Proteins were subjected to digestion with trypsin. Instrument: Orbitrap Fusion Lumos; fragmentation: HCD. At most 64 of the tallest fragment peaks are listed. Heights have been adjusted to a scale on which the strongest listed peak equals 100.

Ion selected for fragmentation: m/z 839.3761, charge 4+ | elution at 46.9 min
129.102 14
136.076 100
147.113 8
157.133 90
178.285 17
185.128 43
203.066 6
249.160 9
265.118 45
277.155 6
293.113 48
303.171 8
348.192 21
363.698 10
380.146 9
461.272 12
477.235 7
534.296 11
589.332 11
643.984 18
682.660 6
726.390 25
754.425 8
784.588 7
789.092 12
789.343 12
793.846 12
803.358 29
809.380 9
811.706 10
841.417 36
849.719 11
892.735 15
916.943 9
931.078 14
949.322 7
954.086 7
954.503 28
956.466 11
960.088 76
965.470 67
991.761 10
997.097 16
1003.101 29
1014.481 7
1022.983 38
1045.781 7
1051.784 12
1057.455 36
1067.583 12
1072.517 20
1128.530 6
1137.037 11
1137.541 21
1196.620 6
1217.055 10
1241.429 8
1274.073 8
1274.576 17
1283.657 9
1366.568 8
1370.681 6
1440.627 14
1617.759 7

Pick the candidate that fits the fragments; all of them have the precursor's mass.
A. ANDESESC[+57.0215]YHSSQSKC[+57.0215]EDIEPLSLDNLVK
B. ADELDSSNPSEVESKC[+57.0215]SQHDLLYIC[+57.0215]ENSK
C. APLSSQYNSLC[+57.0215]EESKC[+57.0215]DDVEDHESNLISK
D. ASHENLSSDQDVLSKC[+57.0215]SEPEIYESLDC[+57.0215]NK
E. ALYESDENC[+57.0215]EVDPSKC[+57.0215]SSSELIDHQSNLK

E fits best. The counts of b and y ions that match are 1 for A, 6 for B, 1 for C, 1 for D and 32 for E.

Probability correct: 99%
Annotation: 129.102 y1-H2O, 136.076 Imm-Y, 147.113 y1, 157.133 a2, 185.128 b2, 203.066 int SD, 249.160 int LY-CO, 265.118 int YE-CO, 277.155 int LY, 293.113 int YE, 348.192 b3, 363.698 y6^2, 380.146 int YES, 461.272 y4, 477.235 b4, 534.296 y9^2, 589.332 y5, 643.984 y17^3, 726.390 y6, 809.380 y14^2, 811.706 y21^3, 841.417 y7, 849.719 y22^3, 892.735 y23^3, 916.943 y16^2, 931.078 y24^3, 954.503 y8, 956.466 y17-H2O^2, 960.088 y25^3, 965.470 y17^2, 1003.101 y26^3, 1022.983 y18^2, 1057.455 y27^3, 1067.583 y9, 1072.517 y19^2, 1128.530 y20-NH3^2, 1137.037 y20^2, 1137.541 y20^2 M+1, 1196.620 y10, 1217.055 y21^2, 1274.073 y22^2, 1274.576 y22^2 M+1, 1283.657 y11, 1370.681 y12, 1617.759 y14